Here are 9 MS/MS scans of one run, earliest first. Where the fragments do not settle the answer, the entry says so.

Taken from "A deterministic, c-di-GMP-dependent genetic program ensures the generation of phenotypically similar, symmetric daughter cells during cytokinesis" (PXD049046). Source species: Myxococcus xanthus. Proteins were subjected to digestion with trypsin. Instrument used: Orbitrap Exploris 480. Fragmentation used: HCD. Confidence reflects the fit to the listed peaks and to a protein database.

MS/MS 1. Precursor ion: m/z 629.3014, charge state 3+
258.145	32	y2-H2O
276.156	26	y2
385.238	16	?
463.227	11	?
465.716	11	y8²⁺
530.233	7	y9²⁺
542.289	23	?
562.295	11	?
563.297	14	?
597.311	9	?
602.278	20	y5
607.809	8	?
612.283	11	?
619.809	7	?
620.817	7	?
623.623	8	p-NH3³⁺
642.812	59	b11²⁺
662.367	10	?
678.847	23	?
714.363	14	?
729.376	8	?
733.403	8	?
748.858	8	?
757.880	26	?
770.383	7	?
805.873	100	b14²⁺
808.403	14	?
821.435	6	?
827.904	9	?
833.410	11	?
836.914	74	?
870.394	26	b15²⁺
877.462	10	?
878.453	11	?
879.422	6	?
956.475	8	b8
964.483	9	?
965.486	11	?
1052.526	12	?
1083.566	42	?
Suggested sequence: ALDRLEEEGRDPNDEK
Probability correct: 90%
Monoisotopic mass: 1884.8813 Da | Backbone bonds with an ion: 5 of 15 | Protein match: AMP-binding protein (HNV28_14810, A0A7Y4II21) | Position in protein: 229-244

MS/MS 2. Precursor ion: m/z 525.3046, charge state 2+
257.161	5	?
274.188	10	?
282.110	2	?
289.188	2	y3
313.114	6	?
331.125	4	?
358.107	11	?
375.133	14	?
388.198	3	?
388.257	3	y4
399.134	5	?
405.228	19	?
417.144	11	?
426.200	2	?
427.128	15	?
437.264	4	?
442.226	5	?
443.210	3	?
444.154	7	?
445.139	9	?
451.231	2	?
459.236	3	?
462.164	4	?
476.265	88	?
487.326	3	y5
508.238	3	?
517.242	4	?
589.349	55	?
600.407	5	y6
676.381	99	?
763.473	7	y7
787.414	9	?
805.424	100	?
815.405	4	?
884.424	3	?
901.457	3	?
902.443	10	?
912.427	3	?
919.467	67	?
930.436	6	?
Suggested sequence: ASQYLVVAAK
Probability correct: 90%
Monoisotopic mass: 1048.5917 Da | Backbone bonds with an ion: 5 of 9
Looks chimeric with: MNESIAMVR/2 at m/z 525.76, with y2 274.188, b3 375.133, y3 405.228, b4 462.164, y4 476.265, y5 589.349, y6 676.381, y7 805.424, y8 919.467

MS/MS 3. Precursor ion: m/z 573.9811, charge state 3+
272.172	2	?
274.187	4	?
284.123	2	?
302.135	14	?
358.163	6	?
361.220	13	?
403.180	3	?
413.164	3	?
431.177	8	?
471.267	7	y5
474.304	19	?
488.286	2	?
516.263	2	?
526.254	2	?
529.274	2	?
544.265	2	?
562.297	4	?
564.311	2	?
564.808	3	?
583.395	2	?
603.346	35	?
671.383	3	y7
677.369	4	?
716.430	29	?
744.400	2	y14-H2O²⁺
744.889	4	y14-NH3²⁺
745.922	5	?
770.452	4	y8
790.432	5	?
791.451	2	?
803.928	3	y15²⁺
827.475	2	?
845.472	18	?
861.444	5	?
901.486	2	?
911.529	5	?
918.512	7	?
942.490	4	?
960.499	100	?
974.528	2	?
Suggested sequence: LTQQGWHVVTVPAGAR
Probability correct: 90%
Monoisotopic mass: 1718.9216 Da | Backbone bonds with an ion: 4 of 15 | Protein match: Polyketide synthase (MXAN_4292, Q1D4F6) | Position in protein: 1275-1290
Looks chimeric with: SVDELELSVR/2 at m/z 573.80, with y2 274.187, b3 302.135, y3 361.220, b4 431.177, y4 474.304, b5 544.265, y5 603.346, y6 716.430, y7 845.472, y8 960.499

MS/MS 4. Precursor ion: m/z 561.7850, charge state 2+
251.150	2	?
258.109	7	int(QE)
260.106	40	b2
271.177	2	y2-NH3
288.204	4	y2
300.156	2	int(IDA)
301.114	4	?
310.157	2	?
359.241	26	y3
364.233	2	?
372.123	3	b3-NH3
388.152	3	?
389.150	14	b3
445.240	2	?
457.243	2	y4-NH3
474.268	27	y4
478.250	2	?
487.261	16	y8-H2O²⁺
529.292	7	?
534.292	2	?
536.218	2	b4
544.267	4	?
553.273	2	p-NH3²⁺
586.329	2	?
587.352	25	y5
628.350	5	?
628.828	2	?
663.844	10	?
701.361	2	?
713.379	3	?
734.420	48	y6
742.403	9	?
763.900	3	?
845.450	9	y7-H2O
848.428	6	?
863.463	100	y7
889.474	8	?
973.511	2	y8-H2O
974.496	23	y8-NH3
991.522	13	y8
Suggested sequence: MQEFIDALR
Probability correct: 99%
Monoisotopic mass: 1121.5539 Da | Backbone bonds with an ion: 7 of 8 | Protein match: Carboxylate--amine ligase (HNV28_26600, A0A7Y4IM89) | Position in protein: 1-9

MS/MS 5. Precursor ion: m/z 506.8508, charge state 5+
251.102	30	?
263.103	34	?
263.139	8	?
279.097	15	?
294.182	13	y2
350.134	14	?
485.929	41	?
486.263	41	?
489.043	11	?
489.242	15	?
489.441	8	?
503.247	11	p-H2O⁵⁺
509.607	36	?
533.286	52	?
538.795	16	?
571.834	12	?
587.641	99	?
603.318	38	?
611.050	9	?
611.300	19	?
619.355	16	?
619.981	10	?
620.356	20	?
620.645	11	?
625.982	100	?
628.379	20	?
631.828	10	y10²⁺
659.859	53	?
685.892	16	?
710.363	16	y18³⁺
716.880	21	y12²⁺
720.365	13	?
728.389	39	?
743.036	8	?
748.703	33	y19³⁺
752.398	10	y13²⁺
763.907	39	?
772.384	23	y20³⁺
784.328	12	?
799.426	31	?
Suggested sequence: AGSADERPDQAGLAHLHEHMLFK
Probability correct: 90%
Monoisotopic mass: 2529.2183 Da | Backbone bonds with an ion: 7 of 22

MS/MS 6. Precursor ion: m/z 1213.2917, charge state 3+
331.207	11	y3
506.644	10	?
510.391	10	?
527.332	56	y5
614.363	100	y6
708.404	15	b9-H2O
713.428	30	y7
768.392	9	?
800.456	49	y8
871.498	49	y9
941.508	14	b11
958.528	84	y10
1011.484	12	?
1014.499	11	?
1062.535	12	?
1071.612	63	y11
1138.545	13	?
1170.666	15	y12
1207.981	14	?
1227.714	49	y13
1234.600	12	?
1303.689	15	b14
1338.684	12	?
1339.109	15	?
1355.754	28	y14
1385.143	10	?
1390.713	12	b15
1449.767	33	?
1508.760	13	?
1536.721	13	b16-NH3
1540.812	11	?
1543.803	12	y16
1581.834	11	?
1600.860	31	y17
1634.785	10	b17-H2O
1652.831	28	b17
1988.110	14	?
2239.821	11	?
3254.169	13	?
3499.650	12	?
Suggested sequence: LAAAGAGTLNTSQFSYVGQSLGGMQGVLSASVSPVVGR
Probability correct: 90%
Monoisotopic mass: 3636.8570 Da | Backbone bonds with an ion: 17 of 37 | Protein match: Lipoprotein (MXAN_7039, Q1CWS1) | Position in protein: 801-838

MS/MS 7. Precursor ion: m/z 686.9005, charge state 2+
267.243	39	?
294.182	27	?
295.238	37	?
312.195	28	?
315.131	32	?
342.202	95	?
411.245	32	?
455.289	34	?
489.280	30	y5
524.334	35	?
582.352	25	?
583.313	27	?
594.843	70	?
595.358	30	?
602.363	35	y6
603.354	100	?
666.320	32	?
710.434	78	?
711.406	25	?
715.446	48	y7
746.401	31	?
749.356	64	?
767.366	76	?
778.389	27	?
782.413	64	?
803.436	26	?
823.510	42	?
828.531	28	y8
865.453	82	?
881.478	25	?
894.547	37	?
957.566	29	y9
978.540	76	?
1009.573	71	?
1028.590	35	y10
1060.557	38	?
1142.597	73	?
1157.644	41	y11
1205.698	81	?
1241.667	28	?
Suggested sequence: TLEAEILLSAVGR picked at isotope +1
Probability correct: 90%
Monoisotopic mass: 1370.7769 Da | Backbone bonds with an ion: 7 of 12
Looks chimeric with: LDILINGDPVDALSVIVHR/3 at m/z 687.06, with b3 342.202, y3 411.245, b4 455.289, y4 524.334, y6 710.434, y7 823.510, y8 894.547, y9 1009.573, y11 1205.698

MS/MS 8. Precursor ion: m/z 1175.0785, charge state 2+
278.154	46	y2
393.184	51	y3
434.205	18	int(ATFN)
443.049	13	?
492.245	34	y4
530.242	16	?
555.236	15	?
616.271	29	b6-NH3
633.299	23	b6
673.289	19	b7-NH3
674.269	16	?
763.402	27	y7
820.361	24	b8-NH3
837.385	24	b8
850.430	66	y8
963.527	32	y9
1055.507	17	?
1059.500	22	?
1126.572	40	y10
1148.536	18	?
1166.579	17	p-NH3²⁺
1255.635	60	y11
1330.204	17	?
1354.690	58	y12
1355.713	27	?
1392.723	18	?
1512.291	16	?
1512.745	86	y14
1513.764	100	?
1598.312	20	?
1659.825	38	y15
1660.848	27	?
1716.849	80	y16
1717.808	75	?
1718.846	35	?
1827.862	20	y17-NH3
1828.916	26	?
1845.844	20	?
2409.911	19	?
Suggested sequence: AATFNQGFGTVEYLSSALVDMK
Probability correct: 99%
Monoisotopic mass: 2348.1358 Da | Backbone bonds with an ion: 12 of 21

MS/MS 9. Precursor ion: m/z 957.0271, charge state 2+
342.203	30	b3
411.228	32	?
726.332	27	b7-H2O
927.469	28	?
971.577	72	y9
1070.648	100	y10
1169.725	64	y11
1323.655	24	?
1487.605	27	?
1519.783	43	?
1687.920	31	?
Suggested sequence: ILDEDGTVVAEVEGLLLK
Probability correct: 60%